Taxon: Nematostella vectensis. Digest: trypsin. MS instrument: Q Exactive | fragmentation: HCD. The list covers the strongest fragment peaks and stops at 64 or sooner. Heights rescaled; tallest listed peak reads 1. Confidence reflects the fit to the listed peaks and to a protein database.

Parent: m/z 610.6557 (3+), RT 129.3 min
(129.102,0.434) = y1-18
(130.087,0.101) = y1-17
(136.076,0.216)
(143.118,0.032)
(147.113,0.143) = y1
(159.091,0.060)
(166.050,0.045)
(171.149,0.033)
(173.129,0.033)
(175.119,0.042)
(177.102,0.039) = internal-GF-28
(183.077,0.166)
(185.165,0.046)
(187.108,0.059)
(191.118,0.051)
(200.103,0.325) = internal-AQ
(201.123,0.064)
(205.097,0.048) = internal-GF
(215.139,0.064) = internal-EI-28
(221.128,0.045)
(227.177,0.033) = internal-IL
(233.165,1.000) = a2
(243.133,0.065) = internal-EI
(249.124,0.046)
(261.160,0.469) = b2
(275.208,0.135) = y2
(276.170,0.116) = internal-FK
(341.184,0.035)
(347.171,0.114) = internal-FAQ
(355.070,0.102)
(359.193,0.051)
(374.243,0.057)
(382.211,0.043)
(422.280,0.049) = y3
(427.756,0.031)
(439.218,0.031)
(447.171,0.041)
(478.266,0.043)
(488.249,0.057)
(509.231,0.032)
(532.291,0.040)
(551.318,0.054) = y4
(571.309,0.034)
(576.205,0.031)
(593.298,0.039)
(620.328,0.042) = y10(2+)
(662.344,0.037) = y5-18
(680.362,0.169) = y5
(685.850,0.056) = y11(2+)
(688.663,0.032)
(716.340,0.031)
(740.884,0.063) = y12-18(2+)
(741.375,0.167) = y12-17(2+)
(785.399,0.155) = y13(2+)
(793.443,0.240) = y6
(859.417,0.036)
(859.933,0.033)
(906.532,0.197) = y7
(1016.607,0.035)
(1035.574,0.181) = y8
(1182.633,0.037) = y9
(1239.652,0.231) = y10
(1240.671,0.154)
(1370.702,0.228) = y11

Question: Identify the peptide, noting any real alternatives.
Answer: LFAQMGFEILEEFKK, 99%

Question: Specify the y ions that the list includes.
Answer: y1, y2, y3, y4, y5, y6, y7, y8, y9, y10, y11 and y13.

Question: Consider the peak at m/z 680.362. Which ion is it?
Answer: m/z 680.362 is identified as y5, representing the last 5 residues (EEFKK), charge 1+.

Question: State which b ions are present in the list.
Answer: b2.

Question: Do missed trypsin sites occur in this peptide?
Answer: Cleavage did not occur after K14; the total is 1.